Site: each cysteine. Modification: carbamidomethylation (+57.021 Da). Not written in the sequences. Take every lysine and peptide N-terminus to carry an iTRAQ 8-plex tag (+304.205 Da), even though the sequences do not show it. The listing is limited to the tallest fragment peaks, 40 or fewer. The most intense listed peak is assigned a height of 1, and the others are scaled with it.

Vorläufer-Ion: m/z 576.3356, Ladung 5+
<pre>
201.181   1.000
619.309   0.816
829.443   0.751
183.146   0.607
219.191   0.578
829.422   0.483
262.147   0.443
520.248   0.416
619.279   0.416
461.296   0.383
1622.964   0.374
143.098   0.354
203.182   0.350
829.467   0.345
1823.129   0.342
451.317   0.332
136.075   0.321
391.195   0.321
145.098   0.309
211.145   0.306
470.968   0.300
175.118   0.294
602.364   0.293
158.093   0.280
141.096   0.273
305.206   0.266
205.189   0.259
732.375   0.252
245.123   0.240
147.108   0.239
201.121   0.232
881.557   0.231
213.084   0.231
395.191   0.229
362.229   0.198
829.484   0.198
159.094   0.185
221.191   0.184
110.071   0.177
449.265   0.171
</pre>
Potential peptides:
- GSKPKPDLSILPIVEESR [near certain]
Formula: C108[13C]21H221N32[15N]3O37 | Calculated monoisotopic mass: 2876.7103 Da | Error: -23.8 ppm | Cleavages seen: 10 of 17
Annotated peaks:
175.118: y1 +R
262.147: y2 +S
391.195: y3 +E
619.309: y5 +VE
732.375: y6 +I
829.443: y7 +P
362.229: b1 +G
449.265: b2 +S
881.557: b3 +K
1823.129: b9
158.093: y1-NH3
245.123: y2-NH3

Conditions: Taxon: Arachis hypogaea. Conditions of this sample: run type: fraction series; material: shell; extract: high-pH reversed-phase peptide fraction; itraq channels: mixed treatment conditions. Digest: trypsin. Acquired on TripleTOF 5600.